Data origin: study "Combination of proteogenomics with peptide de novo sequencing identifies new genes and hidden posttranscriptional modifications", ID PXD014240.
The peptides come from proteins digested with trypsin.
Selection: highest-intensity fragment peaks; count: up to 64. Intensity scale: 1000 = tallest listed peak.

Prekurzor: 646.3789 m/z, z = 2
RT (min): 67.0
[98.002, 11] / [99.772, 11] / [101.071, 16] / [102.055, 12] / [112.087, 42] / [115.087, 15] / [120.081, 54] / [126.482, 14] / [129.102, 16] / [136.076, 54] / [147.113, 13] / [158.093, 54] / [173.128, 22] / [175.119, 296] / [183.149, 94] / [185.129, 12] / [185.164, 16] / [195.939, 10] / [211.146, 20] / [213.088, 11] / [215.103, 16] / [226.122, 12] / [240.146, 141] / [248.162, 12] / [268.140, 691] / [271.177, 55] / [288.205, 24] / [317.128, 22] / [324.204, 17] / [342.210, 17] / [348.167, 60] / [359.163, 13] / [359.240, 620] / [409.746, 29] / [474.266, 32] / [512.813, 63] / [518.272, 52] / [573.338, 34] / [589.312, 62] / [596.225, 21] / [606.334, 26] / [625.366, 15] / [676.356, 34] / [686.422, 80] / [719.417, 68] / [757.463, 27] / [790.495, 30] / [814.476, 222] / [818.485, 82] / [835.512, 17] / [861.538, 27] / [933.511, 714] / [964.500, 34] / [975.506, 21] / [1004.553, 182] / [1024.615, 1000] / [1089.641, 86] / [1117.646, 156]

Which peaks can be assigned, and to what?
175.119 (y1 +R); 288.205 (y2 +L); 359.240 (y3 +A); 474.266 (y4 +D); 573.338 (y5 +V); 686.422 (y6 +L); 757.463 (y7 +A); 814.476 (y8 +G); 1024.615 (y10 +PI); 512.813 (y10^2+); 268.140 (b2 +[Gln->pyro-Glu]-QR); 606.334 (b6); 719.417 (b7 +L); 818.485 (b8 +V); 409.746 (b8^2+); 933.511 (b9 +D); 1004.553 (b10 +A); 1117.646 (b11 +L); 158.093 (y1-NH3); 271.177 (y2-NH3); 342.210 (y3-NH3); 348.167 (b3-NH3); 518.272 (b5-NH3); 589.312 (b6-NH3); 240.146 (a2); 790.495 (a8); 1089.641 (a11); 183.149 (PI-CO internal); 185.129 (AL internal); 211.146 (PI internal); 215.103 (VD internal); 101.071 (imm(Q)); 112.087 (imm(R-NH3))

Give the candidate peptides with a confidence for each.
1. [Gln->pyro-Glu]-QRPIGALVDALR, 99%

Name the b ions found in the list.
b2, b6, b7, b8, b9, b10 and b11.

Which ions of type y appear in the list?
y1, y2, y3, y4, y5, y6, y7, y8 and y10.

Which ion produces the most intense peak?
m/z 1024.615: y10, the last 10 residues (PIGALVDALR), charge 1+.

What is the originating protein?
Pentafunctional AROM polypeptide (SMACR_02366, A0A8S8ZL03), residues 517 to 528.